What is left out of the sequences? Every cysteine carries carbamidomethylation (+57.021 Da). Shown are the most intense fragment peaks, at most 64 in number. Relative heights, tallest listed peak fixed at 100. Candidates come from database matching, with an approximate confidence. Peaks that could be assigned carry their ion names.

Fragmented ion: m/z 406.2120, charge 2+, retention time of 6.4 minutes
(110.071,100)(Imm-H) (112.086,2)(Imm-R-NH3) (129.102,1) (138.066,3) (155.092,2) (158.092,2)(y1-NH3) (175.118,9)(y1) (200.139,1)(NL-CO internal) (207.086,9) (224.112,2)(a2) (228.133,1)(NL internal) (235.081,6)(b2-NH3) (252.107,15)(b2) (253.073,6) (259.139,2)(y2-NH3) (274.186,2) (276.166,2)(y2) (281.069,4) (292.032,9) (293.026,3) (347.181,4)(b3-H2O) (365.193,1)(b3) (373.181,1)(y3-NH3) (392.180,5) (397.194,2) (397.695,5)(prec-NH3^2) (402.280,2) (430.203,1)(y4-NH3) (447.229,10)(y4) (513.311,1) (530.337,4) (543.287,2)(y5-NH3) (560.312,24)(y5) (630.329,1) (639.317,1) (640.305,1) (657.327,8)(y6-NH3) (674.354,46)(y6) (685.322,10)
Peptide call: HNLGNTR [0.99]
Monoisotopic mass: 810.4096 Da
Backbone bonds with an ion: 5 of 6
Protein: Myeloid leukemia factor 1 (MLF1, P58340)
Residues: 211-217
Organism: Homo sapiens
Measured neutral mass: 810.409 Da
Residues the ladder does not order: G4-N5

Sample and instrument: Biological source: Homo sapiens. Conditions of this sample: material: ejaculated spermatozoa. The peptides come from proteins digested with trypsin. MS2 fragmentation method: HCD.